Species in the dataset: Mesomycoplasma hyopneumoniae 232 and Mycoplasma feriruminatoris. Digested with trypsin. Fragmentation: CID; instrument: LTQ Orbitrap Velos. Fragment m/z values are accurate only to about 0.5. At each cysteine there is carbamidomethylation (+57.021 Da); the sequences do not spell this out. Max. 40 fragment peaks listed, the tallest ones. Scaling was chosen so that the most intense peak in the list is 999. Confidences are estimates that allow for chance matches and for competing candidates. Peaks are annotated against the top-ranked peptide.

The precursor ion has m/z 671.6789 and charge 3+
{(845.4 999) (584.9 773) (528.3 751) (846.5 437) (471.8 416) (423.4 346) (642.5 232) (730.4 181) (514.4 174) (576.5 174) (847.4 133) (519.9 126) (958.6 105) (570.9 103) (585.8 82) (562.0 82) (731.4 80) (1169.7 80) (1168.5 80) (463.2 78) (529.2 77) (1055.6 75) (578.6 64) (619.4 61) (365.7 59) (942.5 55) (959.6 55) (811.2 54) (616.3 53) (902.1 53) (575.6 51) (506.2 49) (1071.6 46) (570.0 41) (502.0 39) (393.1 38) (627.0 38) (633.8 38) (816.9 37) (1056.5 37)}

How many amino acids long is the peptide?
17 residues.

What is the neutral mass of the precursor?
2012.015 Da. Working: subtract the proton mass 1.00728 from the m/z, then multiply by 3.

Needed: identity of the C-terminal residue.
K = lysine.

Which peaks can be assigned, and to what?
393.1 (y3); 506.2 (y4); 619.4 (y5); 845.4 (y7); 423.4 (y7++); 958.6 (y8); 1071.6 (y9); 642.5 (y11++); 616.3 (b5); 730.4 (b6); 942.5 (b8); 471.8 (b8++); 1055.6 (b9); 528.3 (b9++); 1168.5 (b10); 811.2 (b14++); 1169.7 (y10-NH3); 584.9 (b10++ or b15+++); 846.5 (y7 iso1); 959.6 (y8 iso1); 1056.5 (b9 iso1)

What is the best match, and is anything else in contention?
HHNLNNPDLIPEIIMDK - almost certain, 99%